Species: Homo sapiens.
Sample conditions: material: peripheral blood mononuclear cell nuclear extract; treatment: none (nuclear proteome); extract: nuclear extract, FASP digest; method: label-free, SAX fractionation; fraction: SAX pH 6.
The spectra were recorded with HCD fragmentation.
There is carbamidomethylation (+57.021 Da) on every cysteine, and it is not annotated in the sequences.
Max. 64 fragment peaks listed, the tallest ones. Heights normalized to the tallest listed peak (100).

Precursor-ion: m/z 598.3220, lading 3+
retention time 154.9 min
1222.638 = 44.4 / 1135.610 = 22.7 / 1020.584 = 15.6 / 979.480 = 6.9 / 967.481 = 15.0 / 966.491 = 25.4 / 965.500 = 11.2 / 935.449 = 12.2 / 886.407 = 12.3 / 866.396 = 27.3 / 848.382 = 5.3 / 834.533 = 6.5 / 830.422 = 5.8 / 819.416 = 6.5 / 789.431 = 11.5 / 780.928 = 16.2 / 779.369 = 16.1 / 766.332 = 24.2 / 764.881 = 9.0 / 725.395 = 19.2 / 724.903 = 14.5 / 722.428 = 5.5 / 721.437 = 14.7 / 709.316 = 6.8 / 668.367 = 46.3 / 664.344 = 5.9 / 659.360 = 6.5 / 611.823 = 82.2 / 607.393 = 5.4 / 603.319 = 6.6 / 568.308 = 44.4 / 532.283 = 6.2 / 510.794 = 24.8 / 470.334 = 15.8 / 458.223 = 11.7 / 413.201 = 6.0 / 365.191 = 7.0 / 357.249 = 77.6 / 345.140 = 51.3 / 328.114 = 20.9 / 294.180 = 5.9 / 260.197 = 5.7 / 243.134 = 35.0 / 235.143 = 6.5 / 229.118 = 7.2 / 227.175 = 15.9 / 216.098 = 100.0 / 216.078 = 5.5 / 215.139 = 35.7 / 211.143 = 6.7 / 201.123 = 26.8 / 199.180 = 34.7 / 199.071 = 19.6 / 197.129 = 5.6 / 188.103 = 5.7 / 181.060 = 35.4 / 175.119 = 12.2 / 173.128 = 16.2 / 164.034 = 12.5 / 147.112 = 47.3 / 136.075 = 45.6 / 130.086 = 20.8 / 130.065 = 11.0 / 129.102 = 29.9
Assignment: SQELLSN[Deamidated]GELNHLPLK (confident, 99%)
Chemical formula: C78H129N21O27
Calculated mass: 1791.9367 Da
Matched intensity: 69%
Backbone bonds with an ion: 12 of 15
Observed mass: 1791.944 Da
Ions assigned: {"216.10": "b2", "611.82": "y11++", "357.25": "y3", "345.14": "b3", "147.11": "y1", "668.37": "y12++", "1222.64": "y11", "568.31": "y10++", "215.14": "internal EL-CO", "243.13": "internal EL", "199.18": "internal LL-CO", "129.10": "y1-H2O", "201.12": "internal LS", "510.79": "y9++", "1135.61": "y10", "328.11": "b3-NH3", "130.09": "y1-NH3", "199.07": "b2-NH3", "173.13": "internal LS-CO", "227.18": "internal LL", "470.33": "y4", "1020.58": "y9", "721.44": "y6", "724.90": "y13++", "458.22": "b4", "789.43": "y14++", "365.19": "internal LNH", "211.14": "internal LP", "659.36": "y12-H2O++", "188.10": "a2", "260.20": "y2", "607.39": "y5"}